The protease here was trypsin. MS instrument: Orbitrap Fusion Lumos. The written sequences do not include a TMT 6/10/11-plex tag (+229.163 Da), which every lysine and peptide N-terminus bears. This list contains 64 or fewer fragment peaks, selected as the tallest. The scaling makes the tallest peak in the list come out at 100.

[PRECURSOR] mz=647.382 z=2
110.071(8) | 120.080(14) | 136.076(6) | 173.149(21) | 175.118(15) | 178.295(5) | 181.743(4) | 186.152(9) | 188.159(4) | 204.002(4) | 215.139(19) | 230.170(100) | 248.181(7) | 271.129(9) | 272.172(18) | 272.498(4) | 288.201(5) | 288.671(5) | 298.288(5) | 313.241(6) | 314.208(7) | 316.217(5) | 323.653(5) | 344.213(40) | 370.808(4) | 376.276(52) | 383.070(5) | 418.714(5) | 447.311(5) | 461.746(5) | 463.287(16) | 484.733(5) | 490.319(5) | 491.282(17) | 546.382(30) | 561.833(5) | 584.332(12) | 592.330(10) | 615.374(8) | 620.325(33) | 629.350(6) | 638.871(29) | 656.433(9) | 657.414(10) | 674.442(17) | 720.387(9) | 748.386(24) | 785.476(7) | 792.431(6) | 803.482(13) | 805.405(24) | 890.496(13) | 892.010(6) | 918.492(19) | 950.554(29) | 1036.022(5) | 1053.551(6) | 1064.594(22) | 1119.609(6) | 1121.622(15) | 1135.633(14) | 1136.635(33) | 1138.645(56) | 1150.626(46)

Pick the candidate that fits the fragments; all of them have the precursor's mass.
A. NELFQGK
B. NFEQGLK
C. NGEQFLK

B, namely NFEQGLK. In terms of matched b and y ions, the counts are 4 for A, 11 for B and 5 for C.

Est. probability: 99%
Peaks accounted for: 376.276 (y1 +K); 546.382 (y3 +GL); 674.442 (y4 +Q); 803.482 (y5 +E); 950.554 (y6 +F); 344.213 (b1 +N); 491.282 (b2 +F); 620.325 (b3 +E); 748.386 (b4 +Q); 805.405 (b5 +G); 918.492 (b6 +L); 656.433 (y4-H2O); 657.414 (y4-NH3); 785.476 (y5-H2O); 316.217 (a1); 463.287 (a2); 592.330 (a3); 720.387 (a4); 890.496 (a6); 638.871 (precursor-NH3++); 120.080 (imm. F); 230.170 (whole tag)